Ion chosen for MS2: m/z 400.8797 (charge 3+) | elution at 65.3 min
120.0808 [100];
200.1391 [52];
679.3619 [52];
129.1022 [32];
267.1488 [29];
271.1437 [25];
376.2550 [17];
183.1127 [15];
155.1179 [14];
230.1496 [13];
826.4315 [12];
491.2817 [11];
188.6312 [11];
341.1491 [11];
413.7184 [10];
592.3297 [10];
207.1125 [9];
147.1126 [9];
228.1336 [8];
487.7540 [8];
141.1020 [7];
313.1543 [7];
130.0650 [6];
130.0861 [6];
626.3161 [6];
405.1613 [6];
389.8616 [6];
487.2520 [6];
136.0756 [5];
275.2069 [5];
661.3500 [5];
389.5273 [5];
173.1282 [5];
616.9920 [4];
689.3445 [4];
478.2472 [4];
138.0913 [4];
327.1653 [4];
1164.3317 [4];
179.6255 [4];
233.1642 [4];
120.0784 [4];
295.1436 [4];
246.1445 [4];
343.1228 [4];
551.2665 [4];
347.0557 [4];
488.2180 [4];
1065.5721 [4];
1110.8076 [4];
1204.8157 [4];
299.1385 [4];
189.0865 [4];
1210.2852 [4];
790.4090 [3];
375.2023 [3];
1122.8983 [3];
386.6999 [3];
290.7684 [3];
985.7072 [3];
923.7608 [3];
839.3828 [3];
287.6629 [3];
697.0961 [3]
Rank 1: NLFFSTDTKK
Reliability: near certain, 99%
PTMs: none
Matched intensity: 66%
Measured neutral mass: 1199.617 Da
Assigned peaks: imm. F 120.0808, a2 200.1391, y6 679.3619, y1-H2O 129.1022, int FF-CO 267.1488, y3 376.2550, int TK 230.1496, y7 826.4315, y4 491.2817, y3++ 188.6312, y7++ 413.7184, y5 592.3297, y1 147.1126, b2 228.1336, y1-NH3 130.0861, int STDT 405.1613, y8++ 487.2520, y2 275.2069, y6-H2O 661.3500, y8-H2O++ 478.2472, y3-H2O++ 179.6255, int FF 295.1436, y4++ 246.1445, int ST 189.0865, b3 375.2023, y5-H2O++ 287.6629

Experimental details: The sample originates from Chlamydomonas reinhardtii. Experimental condition: material: soluble secretome of mating gametes; extract: SDS-PAGE gel slice, tryptic digest. Proteolytic enzyme: trypsin. Instrument for these spectra: Orbitrap Fusion.